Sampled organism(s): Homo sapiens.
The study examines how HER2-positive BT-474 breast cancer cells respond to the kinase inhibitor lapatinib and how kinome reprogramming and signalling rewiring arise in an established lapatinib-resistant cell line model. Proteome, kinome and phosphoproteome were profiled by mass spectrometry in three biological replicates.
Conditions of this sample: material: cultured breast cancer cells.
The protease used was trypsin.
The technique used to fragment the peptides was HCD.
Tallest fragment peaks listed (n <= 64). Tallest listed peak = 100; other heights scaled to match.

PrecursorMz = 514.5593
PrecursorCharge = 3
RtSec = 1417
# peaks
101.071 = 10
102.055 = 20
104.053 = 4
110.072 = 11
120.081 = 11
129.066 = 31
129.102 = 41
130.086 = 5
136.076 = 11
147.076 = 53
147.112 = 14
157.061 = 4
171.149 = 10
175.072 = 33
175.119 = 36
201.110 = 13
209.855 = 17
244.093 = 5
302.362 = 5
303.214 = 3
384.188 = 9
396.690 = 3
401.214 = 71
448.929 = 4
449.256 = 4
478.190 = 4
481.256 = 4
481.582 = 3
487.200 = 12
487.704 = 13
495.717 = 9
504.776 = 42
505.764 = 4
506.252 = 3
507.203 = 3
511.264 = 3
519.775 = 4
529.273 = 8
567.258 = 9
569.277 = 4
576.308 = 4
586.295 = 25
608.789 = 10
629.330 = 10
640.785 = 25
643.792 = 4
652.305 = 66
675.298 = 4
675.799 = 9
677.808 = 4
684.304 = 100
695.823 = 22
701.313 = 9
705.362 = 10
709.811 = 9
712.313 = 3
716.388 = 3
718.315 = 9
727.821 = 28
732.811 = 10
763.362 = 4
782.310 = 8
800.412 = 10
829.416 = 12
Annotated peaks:
- 175.119: y(1)+ +R
- 401.214: y(3)+ +PE
- 201.110: y(3)++
- 529.273: y(4)+ +Q
- 586.295: y(5)+ +G
- 567.258: y(9)++
- 640.785: y(10)++ +F
- 684.304: y(11)++ +S
- 727.821: y(12)++ +S
- 175.072: b(2)+ +SS
- 507.203: b(9)++
- 384.188: y(3)-NH3+
- 511.264: y(4)-H2O+
- 608.789: y(10)-CH4SO++
- 652.305: y(11)-CH4SO++
- 675.298: y(11)-H2O++
- 695.823: y(12)-CH4SO++
- 157.061: b(2)-H2O+
- 244.093: b(3)-H2O+
- 147.076: a(2)+
- 101.071: immonium Q
- 102.055: immonium E
- 104.053: immonium M
- 120.081: immonium F
Top hit: SSSFREM(ox)DGQPER
Probability correct: 99%
Modifications: oxidation on M7 | Molecular formula: C61H96N20O25S | Theoretical neutral mass: 1540.6576 Da | Error: -1.0 ppm | Explained intensity: 60% | Bond coverage: 8 of 12 | From protein: Tyrosine-protein kinase ABL1 (ABL1, P00519) | Protein positions: 618-630 | Protein's organism: Homo sapiens